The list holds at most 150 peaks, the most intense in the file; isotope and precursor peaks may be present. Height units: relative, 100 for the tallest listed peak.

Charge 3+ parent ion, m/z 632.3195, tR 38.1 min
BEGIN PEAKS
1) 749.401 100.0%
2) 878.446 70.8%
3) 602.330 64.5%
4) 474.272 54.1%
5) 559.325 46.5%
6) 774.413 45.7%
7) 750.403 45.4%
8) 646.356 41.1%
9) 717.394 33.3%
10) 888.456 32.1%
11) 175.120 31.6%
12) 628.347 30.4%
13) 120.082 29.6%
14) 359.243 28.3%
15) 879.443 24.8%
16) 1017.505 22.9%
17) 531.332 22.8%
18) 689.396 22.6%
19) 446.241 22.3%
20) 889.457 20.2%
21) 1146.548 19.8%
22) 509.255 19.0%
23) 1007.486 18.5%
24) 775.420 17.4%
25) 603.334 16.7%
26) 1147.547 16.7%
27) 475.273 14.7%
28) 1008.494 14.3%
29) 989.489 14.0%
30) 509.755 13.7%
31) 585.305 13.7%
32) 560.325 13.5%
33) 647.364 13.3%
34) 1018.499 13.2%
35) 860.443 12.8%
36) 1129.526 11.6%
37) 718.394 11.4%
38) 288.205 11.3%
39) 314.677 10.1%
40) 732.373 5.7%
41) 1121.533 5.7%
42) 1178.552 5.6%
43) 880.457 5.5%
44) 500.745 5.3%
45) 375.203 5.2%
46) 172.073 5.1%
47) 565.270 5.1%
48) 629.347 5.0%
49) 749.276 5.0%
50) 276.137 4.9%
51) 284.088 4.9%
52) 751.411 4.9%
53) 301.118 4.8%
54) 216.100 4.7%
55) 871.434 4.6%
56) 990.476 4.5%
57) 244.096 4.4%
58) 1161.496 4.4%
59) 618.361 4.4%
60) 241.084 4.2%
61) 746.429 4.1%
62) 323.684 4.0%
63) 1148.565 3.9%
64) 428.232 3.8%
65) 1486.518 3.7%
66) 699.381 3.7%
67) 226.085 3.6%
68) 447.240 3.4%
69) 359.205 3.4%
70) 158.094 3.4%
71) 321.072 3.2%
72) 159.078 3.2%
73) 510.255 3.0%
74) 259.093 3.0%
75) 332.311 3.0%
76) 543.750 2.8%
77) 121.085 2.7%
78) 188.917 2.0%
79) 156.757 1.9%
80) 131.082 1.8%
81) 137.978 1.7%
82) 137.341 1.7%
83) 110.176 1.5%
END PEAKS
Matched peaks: 175.120 -> y1 +R | 288.205 -> y2 +I | 359.243 -> y3 +A | 474.272 -> y4 +D | 602.330 -> y5 +Q | 749.401 -> y6 +F | 375.203 -> y6++ | 878.446 -> y7 +E | 1007.486 -> y8 +E | 1121.533 -> y9 +N | 1178.552 -> y10 +G | 359.205 -> b3 +RTT | 446.241 -> b4 +S | 559.325 -> b5 +I | 646.356 -> b6 +S | 323.684 -> b6++ | 717.394 -> b7 +A | 774.413 -> b8 +G | 888.456 -> b9 +N | 1017.505 -> b10 +E | 509.255 -> b10++ | 1146.548 -> b11 +E | 158.094 -> y1-NH3 | 585.305 -> y5-NH3 | 732.373 -> y6-NH3 | 428.232 -> b4-H2O | 628.347 -> b6-H2O | 314.677 -> b6-H2O++ | 699.381 -> b7-H2O | 871.434 -> b9-NH3 | 500.745 -> b10-NH3++ | 1129.526 -> b11-NH3 | 565.270 -> b11-NH3++ | 531.332 -> a5 | 618.361 -> a6 | 689.396 -> a7 | 131.082 -> internal SA-CO | 159.078 -> internal SA | 172.073 -> internal GN | 216.100 -> internal SAG | 226.085 -> internal NE-H2O | 241.084 -> internal EE-H2O | 244.096 -> internal NE | 259.093 -> internal EE | 276.137 -> internal FQ | 301.118 -> internal GNE | 120.082 -> Imm-F | 121.085 -> Imm-F M+1 | 447.240 -> b4 M+1 | 475.273 -> y4 M+1 | 509.755 -> b10++ M+1 | 510.255 -> b10++ M+2 | 560.325 -> b5 M+1 | 603.334 -> y5 M+1 | 629.347 -> b6-H2O M+1 | 647.364 -> b6 M+1 | 718.394 -> b7 M+1 | 750.403 -> y6 M+1 | 751.411 -> y6 M+2 | 775.420 -> b8 M+1 | 879.443 -> y7 M+1 | 889.457 -> b9 M+1 | 1008.494 -> y8 M+1 | 1147.547 -> b11 M+1
Potential peptides:
1. RTTSISAGNEEFQDAIR (almost certain)
PTMs: none; Molecular formula: C78H127N25O30; Theoretical neutral mass: 1893.9181 Da; Mass error: +9.8 ppm; Protein match: Centrosomal protein of 76 kDa (CEP76, Q8TAP6); Residues: 568-584; Residues the ladder does not order: R1-T3

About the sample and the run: Sampled organism(s): Homo sapiens. MS2 fragmentation method: HCD.